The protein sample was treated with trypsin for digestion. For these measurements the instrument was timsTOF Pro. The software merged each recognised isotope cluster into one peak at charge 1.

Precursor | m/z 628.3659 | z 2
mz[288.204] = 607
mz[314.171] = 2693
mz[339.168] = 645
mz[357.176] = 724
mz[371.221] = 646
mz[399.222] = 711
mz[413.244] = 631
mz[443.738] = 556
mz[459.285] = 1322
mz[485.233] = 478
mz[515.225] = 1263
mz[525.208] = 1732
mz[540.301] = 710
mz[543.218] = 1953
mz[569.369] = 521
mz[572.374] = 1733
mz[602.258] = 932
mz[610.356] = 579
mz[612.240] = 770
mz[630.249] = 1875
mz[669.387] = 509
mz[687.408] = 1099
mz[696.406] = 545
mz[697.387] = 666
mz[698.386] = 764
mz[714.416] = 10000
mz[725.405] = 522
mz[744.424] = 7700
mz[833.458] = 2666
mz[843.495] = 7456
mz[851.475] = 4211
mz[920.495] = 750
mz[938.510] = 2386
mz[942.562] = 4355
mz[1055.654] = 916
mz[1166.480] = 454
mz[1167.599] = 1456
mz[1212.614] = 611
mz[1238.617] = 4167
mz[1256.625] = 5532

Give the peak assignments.
459.285: y4+; 572.374: y5+; 687.408: y6+; 744.424: y7+; 843.495: y8+; 942.562: y9+; 1055.654: y10+; 314.171: b3+; 413.244: b4+; 669.387: y6-H2O+; 357.176: internal GDIA

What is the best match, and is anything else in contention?
AEIVVGDIAQIK
Posterior probability: 0.99
Not ruled out: nothing close